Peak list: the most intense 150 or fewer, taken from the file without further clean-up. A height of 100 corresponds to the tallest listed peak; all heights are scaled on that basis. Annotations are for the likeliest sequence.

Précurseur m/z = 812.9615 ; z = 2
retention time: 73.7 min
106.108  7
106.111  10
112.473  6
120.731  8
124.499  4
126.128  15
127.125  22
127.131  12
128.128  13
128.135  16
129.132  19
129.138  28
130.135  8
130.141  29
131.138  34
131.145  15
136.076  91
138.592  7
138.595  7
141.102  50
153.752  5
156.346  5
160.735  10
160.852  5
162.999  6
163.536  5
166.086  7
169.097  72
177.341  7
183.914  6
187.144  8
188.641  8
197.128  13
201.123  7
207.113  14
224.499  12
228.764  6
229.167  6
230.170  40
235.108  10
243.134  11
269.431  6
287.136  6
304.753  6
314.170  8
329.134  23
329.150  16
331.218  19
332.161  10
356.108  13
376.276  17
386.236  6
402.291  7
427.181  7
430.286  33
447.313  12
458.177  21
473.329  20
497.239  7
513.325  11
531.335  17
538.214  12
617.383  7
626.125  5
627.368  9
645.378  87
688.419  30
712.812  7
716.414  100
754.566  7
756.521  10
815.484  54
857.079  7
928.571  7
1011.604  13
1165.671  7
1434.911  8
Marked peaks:
* 166.086 = y1
* 329.150 = y2
* 497.239 = y4
* 331.218 = b1
* 430.286 = b2
* 531.335 = b3
* 645.378 = b4
* 716.414 = b5
* 815.484 = b6
* 928.571 = b7
* 513.325 = b3-H2O
* 627.368 = b4-H2O
* 1011.604 = b8-H2O
* 402.291 = a2
* 617.383 = a4
* 688.419 = a5
* 141.102 = PA-CO internal
* 169.097 = PA internal
* 197.128 = VP internal
* 201.123 = VT internal
* 207.113 = AY-CO internal
* 235.108 = AY internal
* 287.136 = TNA internal
* 332.161 = PAY internal
* 136.076 = immonium Y
* 230.170 = tag ion
* 126.128 = tag reporter
* 127.125 = tag reporter
* 127.131 = tag reporter
* 128.128 = tag reporter
* 128.135 = tag reporter
* 129.132 = tag reporter
* 129.138 = tag reporter
* 130.135 = tag reporter
* 130.141 = tag reporter
* 131.138 = tag reporter
* 131.145 = tag reporter
Candidates: {"(tmt)-TVTNAVITVPAYF": "99%"}
PTMs: a TMT 6/10/11-plex tag on the N-terminus
Elemental formula: C74[13C]4H122N15[15N]O21
Calculated mass: 1623.9075 Da
Precursor error: +0.6 ppm
Share of listed intensity explained: 73%
Backbone bonds with an ion: 10 of 12
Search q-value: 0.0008
From protein: Heat shock 70 kDa protein cognate 4 (Hsc70-4, P11147)
Position in protein: 138-150
Measured neutral mass: 1623.908 Da
Order not fixed by the main ion series: T8-V9, P10-A11

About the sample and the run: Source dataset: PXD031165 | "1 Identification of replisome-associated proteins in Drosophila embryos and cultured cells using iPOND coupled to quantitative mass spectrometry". The sample was obtained from Drosophila melanogaster. Conditions of this sample: material: whole embryos; time: 3-5 h after egg laying (post-MZT); extract: iPOND streptavidin pull-down of EdU-labelled nascent chromatin; multiplexed conditions: EdU pulse and thymidine chase replicates. Digestion protease: trypsin. Fragmentation used: HCD.